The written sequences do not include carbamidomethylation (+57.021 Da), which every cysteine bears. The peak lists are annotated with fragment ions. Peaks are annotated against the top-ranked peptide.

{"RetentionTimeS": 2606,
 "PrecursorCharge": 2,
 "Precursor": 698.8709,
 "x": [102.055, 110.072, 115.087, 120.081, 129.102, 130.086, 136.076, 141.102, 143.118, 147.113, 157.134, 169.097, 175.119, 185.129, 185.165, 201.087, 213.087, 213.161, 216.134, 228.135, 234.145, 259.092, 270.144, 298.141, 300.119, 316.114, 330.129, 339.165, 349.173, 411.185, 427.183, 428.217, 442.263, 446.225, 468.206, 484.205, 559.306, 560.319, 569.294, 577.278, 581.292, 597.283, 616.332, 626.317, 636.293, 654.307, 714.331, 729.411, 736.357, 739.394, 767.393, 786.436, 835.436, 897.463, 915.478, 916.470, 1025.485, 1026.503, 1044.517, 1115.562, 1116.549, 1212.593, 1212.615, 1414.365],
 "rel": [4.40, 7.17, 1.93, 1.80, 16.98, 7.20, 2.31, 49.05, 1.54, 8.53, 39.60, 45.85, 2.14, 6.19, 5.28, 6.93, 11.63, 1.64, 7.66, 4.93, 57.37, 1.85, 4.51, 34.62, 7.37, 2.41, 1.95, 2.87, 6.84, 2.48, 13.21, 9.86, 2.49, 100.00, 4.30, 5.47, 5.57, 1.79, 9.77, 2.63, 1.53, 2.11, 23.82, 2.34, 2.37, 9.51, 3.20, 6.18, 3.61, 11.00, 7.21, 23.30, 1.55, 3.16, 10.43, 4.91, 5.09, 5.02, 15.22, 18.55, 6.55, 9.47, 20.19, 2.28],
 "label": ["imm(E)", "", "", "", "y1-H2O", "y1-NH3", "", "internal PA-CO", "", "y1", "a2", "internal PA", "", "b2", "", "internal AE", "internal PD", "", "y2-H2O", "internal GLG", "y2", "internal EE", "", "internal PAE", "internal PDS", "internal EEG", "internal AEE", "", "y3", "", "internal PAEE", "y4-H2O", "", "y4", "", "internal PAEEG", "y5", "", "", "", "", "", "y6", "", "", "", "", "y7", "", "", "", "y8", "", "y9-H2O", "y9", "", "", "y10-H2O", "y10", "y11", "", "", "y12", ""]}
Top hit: AIPAEEGLGLPDSK
Probability: 99%
PTMs: none | Share of listed intensity explained: 82% | Cleavages seen: 12 of 13 | Protein: Flagellar filament outer layer protein FlaA (TPE_2526, S6A1Z4) | Protein positions: 91-104 | Residues whose order the peaks leave open: A1-I2

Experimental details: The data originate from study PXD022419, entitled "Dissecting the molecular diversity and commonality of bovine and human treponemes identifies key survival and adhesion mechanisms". Conditions of this sample: organism: Treponema pedis; material: cell pellet. Digestion was done with trypsin. For these measurements the instrument was Q Exactive.